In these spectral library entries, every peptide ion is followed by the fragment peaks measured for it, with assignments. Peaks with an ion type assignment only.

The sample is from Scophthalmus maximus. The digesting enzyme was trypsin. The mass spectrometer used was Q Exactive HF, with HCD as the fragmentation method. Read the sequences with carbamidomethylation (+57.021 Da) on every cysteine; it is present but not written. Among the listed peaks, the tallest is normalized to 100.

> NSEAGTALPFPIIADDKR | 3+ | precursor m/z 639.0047
<pre>
120.081,62% <F immonium>
174.087,20% <a2>
175.119,7% <y1>
184.072,6% <b2-H2O>
185.056,6% <b2-NH3>
202.082,39% <b2>
212.103,21% <AGT-H2O internal>
230.113,8% <AGT internal>
301.151,8% <AGTA internal>
303.214,25% <y2>
313.114,12% <b3-H2O>
314.095,5% <b3-NH3>
331.125,21% <b3>
464.267,40% <y8++>
537.801,6% <y9++>
586.327,39% <y10++>
604.305,13% <y5>
614.244,5% <b7-NH3>
631.267,12% <b7>
642.869,13% <y11++>
717.387,22% <y6>
726.339,10% <b8-H2O>
744.351,9% <b8>
757.418,8% <y14++>
792.941,5% <y15++>
830.477,7% <y7>
927.526,67% <y8>
1074.591,10% <y9>
1171.647,100% <y10>
</pre>
How sure: high, 99%

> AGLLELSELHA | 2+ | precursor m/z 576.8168
<pre>
110.071,28% <H immonium>
129.067,6% <b2>
143.118,7% <GL-CO internal>
171.114,6% <GL internal>
173.129,5% <LS-CO internal>
199.180,18% <LL-CO internal>
201.123,7% <LS internal>
209.103,4% <y2-H2O>
214.157,6% <a3>
227.114,66% <y2>
227.175,8% <LL internal>
242.150,99% <b3>
251.150,5% <LH internal>
284.197,6% <GLL internal>
312.158,4% <ELS-H2O internal>
326.173,5% <y6-H2O++>
327.240,16% <a4>
330.167,4% <ELS internal>
340.197,17% <y3>
355.234,10% <b4>
356.219,7% <LLE internal>
456.279,8% <a5>
459.209,5% <ELSE internal>
466.266,4% <b5-H2O>
467.227,7% <SELH internal>
469.241,11% <y4>
484.279,9% <b5>
556.273,48% <y5>
651.345,6% <y6-H2O>
669.357,69% <y6>
780.388,24% <y7-H2O>
798.398,100% <y7>
911.482,62% <y8>
1081.586,5% <y10>
</pre>
How sure: high, 99%

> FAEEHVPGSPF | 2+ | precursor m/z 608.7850
<pre>
110.071,7% <H immonium>
120.081,31% <F immonium>
157.097,2% <SP-CO internal>
166.086,2% <y1>
185.092,3% <SP internal>
191.118,11% <a2>
219.113,7% <b2>
237.135,2% <HV internal>
242.113,3% <PGS internal>
263.139,100% <y2>
267.109,2% <EH internal>
332.162,2% <y3-H2O>
341.183,4% <VPGS internal>
350.171,4% <y3>
366.176,2% <EHV internal>
396.153,2% <EEH internal>
468.712,2% <b9-H2O++>
486.237,3% <y5-H2O>
495.223,5% <EEHV internal>
504.245,15% <y5>
586.264,6% <a5>
599.783,4% <precursor-H2O++>
614.256,22% <b5>
685.330,14% <a6>
695.314,3% <b6-H2O>
713.325,60% <b6>
867.405,3% <b8>
869.418,2% <y8>
926.435,4% <a9>
936.421,15% <b9-H2O>
954.431,20% <b9>
998.462,3% <y9>
1069.499,3% <y10>
</pre>
How sure: high, 99%